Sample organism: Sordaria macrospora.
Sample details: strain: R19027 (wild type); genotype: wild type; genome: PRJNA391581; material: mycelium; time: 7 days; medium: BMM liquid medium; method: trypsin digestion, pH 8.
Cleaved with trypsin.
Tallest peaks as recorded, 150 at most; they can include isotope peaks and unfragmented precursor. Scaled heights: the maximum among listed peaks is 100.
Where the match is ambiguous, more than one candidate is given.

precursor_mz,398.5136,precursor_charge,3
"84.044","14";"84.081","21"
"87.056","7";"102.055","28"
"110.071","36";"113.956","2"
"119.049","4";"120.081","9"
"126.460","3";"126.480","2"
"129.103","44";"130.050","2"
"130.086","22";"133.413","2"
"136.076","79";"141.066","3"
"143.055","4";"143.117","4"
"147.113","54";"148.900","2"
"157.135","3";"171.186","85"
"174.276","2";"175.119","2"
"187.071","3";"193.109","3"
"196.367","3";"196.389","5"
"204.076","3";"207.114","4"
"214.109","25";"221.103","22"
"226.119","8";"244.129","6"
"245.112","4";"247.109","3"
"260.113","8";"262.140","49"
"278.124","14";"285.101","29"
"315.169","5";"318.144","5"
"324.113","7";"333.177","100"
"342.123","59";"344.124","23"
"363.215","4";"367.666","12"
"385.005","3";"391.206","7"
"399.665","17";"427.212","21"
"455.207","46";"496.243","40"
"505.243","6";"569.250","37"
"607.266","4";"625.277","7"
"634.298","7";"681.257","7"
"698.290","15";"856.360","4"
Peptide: HM[Oxidation]GLNEYADK
Conf.: 99%
Precursor error: +0.6 ppm
Backbone bonds with an ion: 8 of 9
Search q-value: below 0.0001
Precursor neutral mass: 1192.519 Da
Residues the ladder does not order: H1-M2
Assignments: imm. E-18 84.044, imm. K-17 84.081, imm. N 87.056, imm. E 102.055, imm. H 110.071, y1-18 129.103, y1-17 130.086, imm. Y 136.076, b2^2 143.055, y1 147.113, int(AD) 187.071, b2-64 221.103, y2-18 244.129, y2-17 245.112, y2 262.140, b3-64 278.124, b2 285.101, y3-18 315.169, b3-18 324.113, y3 333.177, b3 342.123, b4-64 391.206, a4 427.212, b4 455.207, y4 496.243, b5 569.250, y5 625.277, b6-64 634.298, b6 698.290